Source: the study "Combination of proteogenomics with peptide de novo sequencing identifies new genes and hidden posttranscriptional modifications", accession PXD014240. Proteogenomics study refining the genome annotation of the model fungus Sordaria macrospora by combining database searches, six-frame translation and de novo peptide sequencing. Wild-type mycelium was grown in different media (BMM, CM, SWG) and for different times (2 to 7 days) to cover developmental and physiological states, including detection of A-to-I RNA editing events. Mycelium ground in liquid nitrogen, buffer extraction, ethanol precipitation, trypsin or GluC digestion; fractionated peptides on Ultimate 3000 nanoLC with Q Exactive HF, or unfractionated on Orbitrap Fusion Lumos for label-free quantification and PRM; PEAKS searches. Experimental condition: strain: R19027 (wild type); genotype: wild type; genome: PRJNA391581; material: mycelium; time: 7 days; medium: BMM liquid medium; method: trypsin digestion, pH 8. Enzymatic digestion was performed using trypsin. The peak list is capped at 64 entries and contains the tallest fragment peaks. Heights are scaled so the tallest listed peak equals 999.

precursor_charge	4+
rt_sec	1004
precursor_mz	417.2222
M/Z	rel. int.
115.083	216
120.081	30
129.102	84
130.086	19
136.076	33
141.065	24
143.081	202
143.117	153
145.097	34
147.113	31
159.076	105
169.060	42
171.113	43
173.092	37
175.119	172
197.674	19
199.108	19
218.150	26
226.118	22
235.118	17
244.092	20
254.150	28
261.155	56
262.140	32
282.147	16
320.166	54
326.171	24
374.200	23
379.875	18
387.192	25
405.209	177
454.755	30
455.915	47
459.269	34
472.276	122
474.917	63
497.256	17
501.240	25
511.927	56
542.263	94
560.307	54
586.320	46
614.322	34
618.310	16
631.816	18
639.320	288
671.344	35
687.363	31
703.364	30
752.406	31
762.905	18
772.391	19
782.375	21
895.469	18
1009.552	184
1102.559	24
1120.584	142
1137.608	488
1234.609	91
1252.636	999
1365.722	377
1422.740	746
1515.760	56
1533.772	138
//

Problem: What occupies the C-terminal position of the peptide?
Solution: R, that is, arginine.

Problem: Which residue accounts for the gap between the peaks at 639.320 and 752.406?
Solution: Difference 113.086, in line with leucine or isoleucine (L/I) (residue mass 113.084).

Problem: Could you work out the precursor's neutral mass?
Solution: That works out to 1664.860 Da: (m/z − 1.00728) × 4.

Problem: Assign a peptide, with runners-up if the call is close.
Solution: AATGLDQTRIPHTER
Confidence in the match: confident, 99%

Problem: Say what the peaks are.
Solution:
  141.065 int TG-H2O
  143.081 b2
  143.117 int GL-CO
  145.097 int AT-CO
  159.076 int TG
  171.113 int GL
  173.092 int AT
  175.119 y1
  226.118 b3-H2O
  235.118 int PH
  244.092 int DQ
  320.166 y5^2
  379.875 y9^3
  405.209 y3
  454.755 y7^2
  455.915 y11^3
  474.917 y12^3
  501.240 int DQTR
  542.263 y4
  560.307 y9-H2O^2
  618.310 y10-NH3^2
  639.320 y5
  703.364 y12-NH3^2
  752.406 y6
  1009.552 y8
  1120.584 y9-NH3
  1137.608 y9
  1252.636 y10
  1365.722 y11
  1422.740 y12

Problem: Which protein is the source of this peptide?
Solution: Fatty acid synthase subunit beta (SMACR_00840, A0A8S8ZKQ6), residues 410 to 424.